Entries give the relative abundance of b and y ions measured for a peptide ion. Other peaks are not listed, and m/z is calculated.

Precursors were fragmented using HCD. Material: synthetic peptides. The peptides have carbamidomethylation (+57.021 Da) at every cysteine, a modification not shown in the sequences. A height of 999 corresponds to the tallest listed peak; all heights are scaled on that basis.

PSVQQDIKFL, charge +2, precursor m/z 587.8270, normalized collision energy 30
• 132.102[290] (y(1)+)
• 185.092[529] (b(2)+)
• 279.170[979] (y(2)+)
• 284.160[230] (b(3)+)
• 407.265[579] (y(3)+)
• 412.219[370] (b(4)+)
• 520.349[210] (y(4)+)
• 522.280[789] (b(9)++)
• 540.278[200] (b(5)+)
• 655.305[999] (b(6)+)
• 763.435[130] (y(6)+)
• 768.389[659] (b(7)+)
• 891.493[190] (y(7)+)
• 896.484[310] (b(8)+)
• 990.562[150] (y(8)+)
• 1077.594[330] (y(9)+)

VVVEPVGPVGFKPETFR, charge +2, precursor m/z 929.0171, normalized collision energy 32
• 175.119[100] (y(1)+)
• 199.144[500] (b(2)+)
• 298.213[240] (b(3)+)
• 322.187[70] (y(2)+)
• 423.235[20] (y(3)+)
• 427.255[120] (b(4)+)
• 491.261[30] (y(8)++)
• 524.308[30] (b(5)+)
• 552.278[10] (y(4)+)
• 589.322[150] (y(10)++)
• 617.833[440] (y(11)++)
• 623.376[10] (b(6)+)
• 649.330[290] (y(5)+)
• 667.367[70] (y(12)++)
• 680.398[20] (b(7)+)
• 715.893[999] (y(13)++)
• 777.425[110] (y(6)+)
• 780.414[140] (y(14)++)
• 829.949[100] (y(15)++)
• 879.483[30] (y(16)++)
• 924.494[70] (y(7)+)
• 981.515[240] (y(8)+)
• 1080.584[40] (y(9)+)
• 1177.636[290] (y(10)+)
• 1234.658[390] (y(11)+)
• 1333.726[100] (y(12)+)
• 1430.779[639] (y(13)+)
• 1559.822[90] (y(14)+)
• 1658.890[30] (y(15)+)

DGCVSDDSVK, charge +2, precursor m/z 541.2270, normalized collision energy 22
• 147.113[40] (y(1)+)
• 173.056[30] (b(2)+)
• 333.086[509] (b(3)+)
• 333.213[20] (y(3)+)
• 432.155[120] (b(4)+)
• 448.240[30] (y(4)+)
• 455.203[350] (y(8)++)
• 483.713[40] (y(9)++)
• 519.187[30] (b(5)+)
• 563.267[110] (y(5)+)
• 650.299[999] (y(6)+)
• 749.368[639] (y(7)+)
• 909.398[50] (y(8)+)

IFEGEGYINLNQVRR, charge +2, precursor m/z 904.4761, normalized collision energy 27
• 175.119[380] (y(1)+)
• 261.160[140] (b(2)+)
• 331.220[20] (y(2)+)
• 390.202[50] (b(3)+)
• 430.288[20] (y(3)+)
• 447.224[30] (b(4)+)
• 450.262[30] (y(7)++)
• 506.804[30] (y(8)++)
• 558.347[30] (y(4)+)
• 576.266[20] (b(5)+)
• 588.336[30] (y(9)++)
• 616.847[769] (y(10)++)
• 633.288[30] (b(6)+)
• 672.390[20] (y(5)+)
• 681.368[30] (y(11)++)
• 709.879[999] (y(12)++)
• 774.400[160] (y(13)++)
• 785.474[30] (y(6)+)
• 796.351[70] (b(7)+)
• 847.934[130] (y(14)++)
• 899.517[70] (y(7)+)
• 909.435[50] (b(8)+)
• 1012.601[40] (y(8)+)
• 1023.478[20] (b(9)+)
• 1136.562[20] (b(10)+)
• 1232.686[40] (y(10)+)
• 1250.605[10] (b(11)+)
• 1378.664[20] (b(12)+)
• 1418.750[30] (y(12)+)
• 1547.792[20] (y(13)+)
• 1633.833[160] (b(14)+)

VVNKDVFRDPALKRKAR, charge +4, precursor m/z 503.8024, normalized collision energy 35
• 175.119[90] (y(1)+)
• 199.144[50] (b(2)+)
• 374.251[20] (y(3)+)
• 470.314[999] (y(8)++)
• 486.300[130] (y(12)+++)
• 524.642[80] (y(13)+++)
• 527.828[10] (y(9)++)
• 537.291[10] (b(9)++)
• 556.309[20] (b(5)+)
• 567.341[120] (y(14)+++)
• 605.355[809] (y(15)+++)
• 638.378[350] (y(16)+++)
• 786.460[20] (y(13)++)

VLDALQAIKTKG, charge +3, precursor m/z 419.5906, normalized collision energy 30
• 204.134[240] (y(2)+)
• 213.160[410] (b(2)+)
• 305.182[330] (y(3)+)
• 309.203[30] (y(6)++)
• 328.187[80] (b(3)+)
• 373.232[180] (y(7)++)
• 429.774[400] (y(8)++)
• 433.277[549] (y(4)+)
• 465.293[310] (y(9)++)
• 522.806[719] (y(10)++)
• 546.361[420] (y(5)+)
• 579.348[370] (y(11)++)
• 617.398[999] (y(6)+)
• 745.457[689] (y(7)+)
• 824.488[20] (b(8)+)
• 858.541[190] (y(8)+)
• 929.578[80] (y(9)+)
• 1044.605[60] (y(10)+)

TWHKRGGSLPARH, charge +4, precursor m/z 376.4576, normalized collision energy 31
• 156.077[280] (y(1)+)
• 240.638[649] (y(4)++)
• 288.134[120] (b(2)+)
• 312.178[260] (y(2)+)
• 360.212[490] (y(10)+++)
• 369.206[90] (y(7)++)
• 383.215[569] (y(3)+)
• 397.717[20] (y(8)++)
• 405.899[519] (y(11)+++)
• 425.193[50] (b(3)+)
• 449.918[20] (b(12)+++)
• 455.736[160] (b(8)++)
• 467.925[100] (y(12)+++)
• 475.768[40] (y(9)++)
• 480.268[999] (y(4)+)
• 512.278[120] (b(9)++)
• 539.815[410] (y(10)++)
• 608.344[120] (y(11)++)
• 794.427[30] (y(8)+)
• 910.464[20] (b(8)+)

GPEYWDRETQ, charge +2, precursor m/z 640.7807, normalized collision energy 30
• 147.076[210] (y(1)+)
• 155.081[480] (b(2)+)
• 248.124[110] (y(2)+)
• 284.124[759] (b(3)+)
• 447.187[100] (b(4)+)
• 533.268[190] (y(4)+)
• 612.270[110] (y(9)++)
• 633.267[50] (b(5)+)
• 648.295[470] (y(5)+)
• 834.374[999] (y(6)+)
• 904.395[50] (b(7)+)
• 997.437[819] (y(7)+)
• 1033.437[90] (b(8)+)
• 1126.480[340] (y(8)+)
• 1134.485[130] (b(9)+)

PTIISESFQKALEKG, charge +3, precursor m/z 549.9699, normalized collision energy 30
• 199.108[759] (b(2)+)
• 204.134[460] (y(2)+)
• 312.192[260] (b(3)+)
• 323.200[60] (y(6)++)
• 333.177[180] (y(3)+)
• 387.229[50] (y(7)++)
• 425.276[100] (b(4)+)
• 446.261[110] (y(4)+)
• 504.280[130] (y(9)++)
• 517.298[250] (y(5)+)
• 568.801[120] (y(10)++)
• 601.824[120] (b(11)++)
• 612.317[819] (y(11)++)
• 641.350[90] (b(6)+)
• 645.393[230] (y(6)+)
• 658.366[50] (b(12)++)
• 668.859[999] (y(12)++)
• 725.401[859] (y(13)++)
• 728.383[130] (b(7)+)
• 773.452[130] (y(7)+)
• 775.925[659] (y(14)++)
• 920.520[100] (y(8)+)
• 1007.552[140] (y(9)+)
• 1136.595[70] (y(10)+)
• 1223.627[300] (y(11)+)
• 1336.711[60] (y(12)+)

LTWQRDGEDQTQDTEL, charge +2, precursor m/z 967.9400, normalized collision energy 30
• 132.102[60] (y(1)+)
• 215.139[270] (b(2)+)
• 261.145[190] (y(2)+)
• 362.192[120] (y(3)+)
• 477.219[50] (y(4)+)
• 551.252[50] (b(9)++)
• 605.278[110] (y(5)+)
• 615.281[100] (b(10)++)
• 665.805[180] (b(11)++)
• 685.378[400] (b(5)+)
• 706.325[70] (y(6)+)
• 729.834[90] (b(12)++)
• 787.348[230] (b(13)++)
• 800.405[270] (b(6)+)
• 837.871[100] (b(14)++)
• 857.426[150] (b(7)+)
• 860.874[60] (y(14)++)
• 902.393[60] (b(15)++)
• 986.469[599] (b(8)+)
• 1101.496[999] (b(9)+)
• 1229.555[879] (b(10)+)
• 1330.602[699] (b(11)+)
• 1406.603[120] (y(12)+)
• 1458.661[470] (b(12)+)
• 1534.662[60] (y(13)+)
• 1573.688[450] (b(13)+)
• 1674.735[110] (b(14)+)
• 1720.741[50] (y(14)+)

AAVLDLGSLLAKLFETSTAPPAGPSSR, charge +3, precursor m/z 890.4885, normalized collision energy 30
• 143.081[20] (b(2)+)
• 175.119[20] (y(1)+)
• 242.150[110] (b(3)+)
• 336.177[40] (y(7)++)
• 355.234[30] (b(4)+)
• 384.704[370] (y(8)++)
• 420.222[10] (y(9)++)
• 470.261[70] (b(5)+)
• 503.257[40] (y(5)+)
• 574.294[20] (y(6)+)
• 576.853[20] (b(12)++)
• 583.345[40] (b(6)+)
• 633.395[20] (b(13)++)
• 640.366[30] (b(7)+)
• 671.347[100] (y(7)+)
• 706.929[10] (b(14)++)
• 727.398[30] (b(8)+)
• 768.400[999] (y(8)+)
• 771.451[40] (b(15)++)
• 821.974[30] (b(16)++)
• 839.437[160] (y(9)+)
• 858.949[10] (y(17)++)
• 915.491[20] (y(18)++)
• 940.485[90] (y(10)+)
• 953.567[40] (b(10)+)
• 1015.549[10] (y(20)++)
• 1024.604[40] (b(11)+)
• 1027.517[60] (y(11)+)
• 1044.060[30] (y(21)++)
• 1100.602[10] (y(22)++)
• 1128.564[40] (y(12)+)
• 1152.699[10] (b(12)+)
• 1158.116[30] (y(23)++)
• 1257.607[20] (y(13)+)
• 1265.783[40] (b(13)+)
• 1404.675[10] (y(14)+)
• 1412.851[30] (b(14)+)
• 1541.894[10] (b(15)+)

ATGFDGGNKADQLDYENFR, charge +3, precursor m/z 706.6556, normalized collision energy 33
• 173.092[430] (b(2)+)
• 175.119[170] (y(1)+)
• 230.114[50] (b(3)+)
• 283.140[70] (y(4)++)
• 322.187[90] (y(2)+)
• 364.672[10] (y(5)++)
• 377.182[30] (b(4)+)
• 436.230[320] (y(3)+)
• 492.209[40] (b(5)+)
• 517.731[10] (b(11)++)
• 565.273[330] (y(4)+)
• 581.760[10] (b(12)++)
• 699.836[140] (y(11)++)
• 728.336[919] (y(5)+)
• 756.857[60] (y(12)++)
• 777.347[10] (b(15)++)
• 785.368[110] (y(13)++)
• 813.879[460] (y(14)++)
• 843.363[999] (y(6)+)
• 871.392[609] (y(15)++)
• 919.427[30] (b(10)+)
• 944.927[110] (y(16)++)
• 956.447[470] (y(7)+)
• 973.437[529] (y(17)++)
• 1023.961[20] (y(18)++)
• 1034.454[70] (b(11)+)
• 1084.506[280] (y(8)+)
• 1162.512[30] (b(12)+)
• 1199.533[340] (y(9)+)
• 1270.570[400] (y(10)+)
• 1398.665[50] (y(11)+)